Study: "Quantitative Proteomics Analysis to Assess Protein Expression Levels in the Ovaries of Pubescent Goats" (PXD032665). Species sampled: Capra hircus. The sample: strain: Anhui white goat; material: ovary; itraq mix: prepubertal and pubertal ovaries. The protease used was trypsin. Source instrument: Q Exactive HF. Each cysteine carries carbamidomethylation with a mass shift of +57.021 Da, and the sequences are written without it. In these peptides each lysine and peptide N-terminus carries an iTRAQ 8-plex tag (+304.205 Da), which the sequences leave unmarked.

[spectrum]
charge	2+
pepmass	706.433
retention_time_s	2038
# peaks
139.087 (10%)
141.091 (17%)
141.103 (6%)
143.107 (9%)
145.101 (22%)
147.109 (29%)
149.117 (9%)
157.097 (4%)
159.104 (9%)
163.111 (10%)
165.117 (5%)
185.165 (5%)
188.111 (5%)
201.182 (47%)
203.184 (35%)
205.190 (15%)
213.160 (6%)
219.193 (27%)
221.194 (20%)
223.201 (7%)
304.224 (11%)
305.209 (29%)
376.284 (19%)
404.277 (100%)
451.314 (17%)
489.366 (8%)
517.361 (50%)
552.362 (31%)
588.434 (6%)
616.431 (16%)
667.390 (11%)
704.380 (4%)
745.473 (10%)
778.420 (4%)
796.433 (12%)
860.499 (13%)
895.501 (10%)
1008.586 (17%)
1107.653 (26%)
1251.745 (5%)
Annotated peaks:
  185.165 internal LV-CO
  213.160 internal LV
  305.209 intact tag
  376.284 a1
  404.277 b1
  451.314 y1
  489.366 a2
  517.361 b2
  552.362 y2
  588.434 a3
  616.431 b3
  667.390 y3
  745.473 b4
  778.420 y4-H2O
  796.433 y4
  860.499 b5
  895.501 y5
  1008.586 y6
Assignment: VLVEDTK
Confidence: 0.99
Modifications: only the fixed ones
Elemental formula: C49[13C]14H110N14[15N]2O19
Calculated mass: 1410.8544 Da
Intensity explained: 52%
Bond coverage: 6 of 6